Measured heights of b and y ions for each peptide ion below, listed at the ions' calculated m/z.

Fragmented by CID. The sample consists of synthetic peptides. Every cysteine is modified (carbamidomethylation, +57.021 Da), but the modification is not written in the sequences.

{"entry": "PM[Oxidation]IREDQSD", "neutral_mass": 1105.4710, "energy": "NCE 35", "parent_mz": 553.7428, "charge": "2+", "moz": [221.077,245.095,349.135,358.180,379.679,431.699,443.708,487.224,505.216,514.281,643.323,749.306,758.350,862.390,886.409,973.441,1009.425], "relInt": [15,18,12,3,61,6,67,100,9,48,9,21,67,48,45,6,12], "ion": ["y2","b2","y3","b3","b6^2+","y7^2+","b7^2+","b8^2+","y8^2+","b4","b5","y6","b6","y7","b7","b8","y8"]}

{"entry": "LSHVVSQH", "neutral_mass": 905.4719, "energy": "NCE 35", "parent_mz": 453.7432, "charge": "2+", "moz": [156.077,201.123,219.129,284.135,338.182,353.685,371.167,376.208,397.201,437.251,470.236,536.319,569.304,623.351,706.363,751.410], "relInt": [11,4,8,1,15,100,14,5,23,23,26,12,21,5,6,8], "ion": ["y1","b2","b4^2+","y2","b3","y6^2+","y3","b7^2+","y7^2+","b4","y4","b5","y5","b6","y6","b7"]}

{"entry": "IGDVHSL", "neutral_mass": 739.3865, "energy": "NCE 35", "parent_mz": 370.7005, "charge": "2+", "moz": [132.102,171.113,219.134,261.637,286.140,305.153,314.158,356.193,455.261,522.267,570.288,609.299,627.310], "relInt": [2,17,6,1,7,5,6,8,11,6,44,9,100], "ion": ["y1","b2","y2","b5^2+","b3","b6^2+","y6^2+","y3","y4","b5","y5","b6","y6"]}

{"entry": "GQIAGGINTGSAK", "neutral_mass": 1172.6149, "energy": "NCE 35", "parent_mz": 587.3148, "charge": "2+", "moz": [186.087,218.150,299.171,305.182,362.203,370.208,427.230,463.251,484.251,494.775,577.294,597.336,690.378,711.378,747.400,804.421,812.426,869.448,875.458,956.480,988.542,1027.517], "relInt": [20,1,27,3,4,24,9,5,4,34,23,5,10,3,26,97,3,3,100,2,36,3], "ion": ["b2","y2","b3","y3","y4","b4","b5","y5","b6","y11^2+","y6","b7","y7","b8","y8","y9","b9","b10","y10","b11","y11","b12"]}

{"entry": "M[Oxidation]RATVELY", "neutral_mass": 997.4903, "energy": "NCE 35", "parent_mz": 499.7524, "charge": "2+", "moz": [182.081,295.165,304.144,352.673,409.215,424.208,476.229,523.276,575.297,704.340,817.424], "relInt": [39,24,1,6,100,7,7,2,14,44,88], "ion": ["y1","y2","b2","b6^2+","b7^2+","y3","b4","y4","b5","b6","b7"]}

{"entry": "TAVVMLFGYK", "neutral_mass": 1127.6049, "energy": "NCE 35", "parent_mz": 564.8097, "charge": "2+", "moz": [173.092,272.160,310.176,367.198,371.229,478.767,502.269,514.266,615.353,627.350,758.391,762.422,819.443,857.459,956.527,982.507,1027.564], "relInt": [18,32,5,19,21,27,12,27,17,20,70,14,6,100,93,14,2], "ion": ["b2","b3","y2","y3","b4","y8^2+","b5","y4","b6","y5","y6","b7","b8","y7","y8","b9","y9"]}

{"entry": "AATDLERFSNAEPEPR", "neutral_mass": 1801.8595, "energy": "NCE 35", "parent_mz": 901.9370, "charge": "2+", "moz": [272.172,498.267,601.799,627.310,666.321,698.347,701.833,722.863,757.384,780.376,812.390,830.900,866.418,991.484,1046.490,1105.527,1176.564,1305.607,1402.660,1531.702,1628.755], "relInt": [33,68,20,5,2,6,1,96,9,4,4,3,4,2,15,5,10,100,2,82,3], "ion": ["y2","y4","y10^2+","y5","y11^2+","y6","b13^2+","y12^2+","b7","y13^2+","y7","y14^2+","y15^2+","b9","y9","b10","b11","b12","b13","b14","b15"]}

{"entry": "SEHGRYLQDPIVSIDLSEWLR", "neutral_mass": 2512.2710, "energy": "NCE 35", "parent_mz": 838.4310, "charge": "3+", "moz": [288.203,354.141,402.224,411.162,422.209,474.282,486.238,543.752,559.796,567.263,592.278,603.325,609.330,648.820,665.872,690.357,698.354,714.398,730.327,741.870,771.912,798.412,803.441,843.411,855.926,892.483,912.468,918.468,955.984,971.469,974.015,1020.505,1031.552,1052.065,1080.576,1086.496,1113.545,1118.584,1149.105,1170.087,1183.549,1213.627,1217.652,1296.633,1330.737,1395.702,1427.789,1482.734,1542.816], "relInt": [5,2,2,2,5,12,6,72,5,4,26,19,5,94,4,35,100,18,8,35,10,23,26,2,31,5,36,63,27,13,5,23,28,3,19,27,14,63,6,27,4,15,36,5,3,4,19,2,3], "ion": ["y2","b3","y6^2+","b4","b7^2+","y3","b8^2+","b9^2+","y9^2+","b5","b10^2+","y4","y10^2+","b11^2+","y11^2+","y5","b12^2+","y12^2+","b6","b13^2+","y13^2+","b14^2+","y6","b7","b15^2+","y15^2+","b16^2+","y7","b17^2+","b8","y16^2+","b18^2+","y8","y17^2+","y18^2+","b9","b19^2+","y9","y19^2+","b20^2+","b10","y20^2+","y10","b11","y11","b12","y12","b13","y13"]}

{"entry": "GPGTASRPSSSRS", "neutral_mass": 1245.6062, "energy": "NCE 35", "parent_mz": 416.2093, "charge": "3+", "moz": [155.081,212.103,310.654,313.151,314.164,384.188,388.704,406.206,432.220,436.215,449.723,467.739,471.220,493.239,518.263,523.247,546.773,571.289,595.300,620.300,627.321], "relInt": [7,2,1,7,7,6,7,9,27,2,2,56,4,4,22,2,100,2,1,2,1], "ion": ["b2","b3","y6^2+","b4","b7^2+","b5","y7^2+","b9^2+","y8^2+","y4","b10^2+","y9^2+","b6","b11^2+","y10^2+","y5","y11^2+","b12^2+","y12^2+","y6","b7"]}

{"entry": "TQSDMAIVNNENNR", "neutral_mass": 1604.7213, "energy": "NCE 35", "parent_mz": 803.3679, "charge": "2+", "moz": [230.114,289.162,317.146,403.205,432.173,486.746,532.247,563.213,634.250,646.290,688.815,747.334,760.333,846.403,859.402,960.445,972.486,1043.523,1074.488,1174.563,1203.531,1289.590,1317.574,1376.622,1431.617], "relInt": [1,2,1,7,5,2,9,4,12,19,6,30,78,20,100,5,46,27,3,10,4,6,2,20,2], "ion": ["b2","y2","b3","y3","b4","y8^2+","y4","b5","b6","y5","y12^2+","b7","y6","b8","y7","b9","y8","y9","b10","y10","b11","y11","b12","y12","b13"]}